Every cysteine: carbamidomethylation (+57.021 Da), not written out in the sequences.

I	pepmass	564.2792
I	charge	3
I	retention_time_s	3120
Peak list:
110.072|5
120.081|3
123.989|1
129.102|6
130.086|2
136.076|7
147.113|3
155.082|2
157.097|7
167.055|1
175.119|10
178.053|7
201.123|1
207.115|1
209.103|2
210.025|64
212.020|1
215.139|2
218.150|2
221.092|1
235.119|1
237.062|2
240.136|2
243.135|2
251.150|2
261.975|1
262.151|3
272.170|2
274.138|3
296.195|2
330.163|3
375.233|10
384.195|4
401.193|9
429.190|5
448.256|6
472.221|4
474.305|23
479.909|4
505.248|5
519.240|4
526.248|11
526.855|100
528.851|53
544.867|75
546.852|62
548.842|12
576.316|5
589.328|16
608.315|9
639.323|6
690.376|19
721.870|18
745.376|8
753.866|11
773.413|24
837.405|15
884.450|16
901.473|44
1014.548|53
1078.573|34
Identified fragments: immonium H 110.07 | immonium Y 136.08 | a2+ 157.10 | y1+ 175.12 | y2+ 262.15 | y3+ 375.23 | int. GYAH 429.19 | y4+ 474.31 | y5+ 589.33 | y10++ 608.32 | int. PGYAHL 639.32 | y6+ 690.38 | y13-CH4SO++ 721.87 | y13++ 753.87 | y7-CH4SO+ 773.41 | y7+ 837.41 | y8-CH4SO+ 901.47 | y9+ 1078.57
Hits:
- SPGYAHLQM(+15.99)TDVISR (prob. 99%)
PTMs: oxidation on M9; Chemical formula: C72H115N21O24S; Theoretical neutral mass: 1689.8145 Da; Mass error: +0.8 ppm; Matched intensity: 33%; Cleavages seen: 10 of 14; Protein match: NADH dehydrogenase subunit 7 (CHLRE_09g405850v5, Q6V9A8); Protein's organism: Chlamydomonas reinhardtii; Residues whose order the peaks leave open: S1-P2, G3-A5, L7-Q8

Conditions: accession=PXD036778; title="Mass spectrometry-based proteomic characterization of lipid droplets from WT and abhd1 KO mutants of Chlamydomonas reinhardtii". In terms of species, the sample is from Chlamydomonas reinhardtii. The sample: material: isolated lipid droplets; treatment: nitrogen starvation; genotype: wild type. enzyme=trypsin. Instrument for these spectra: Q Exactive HF.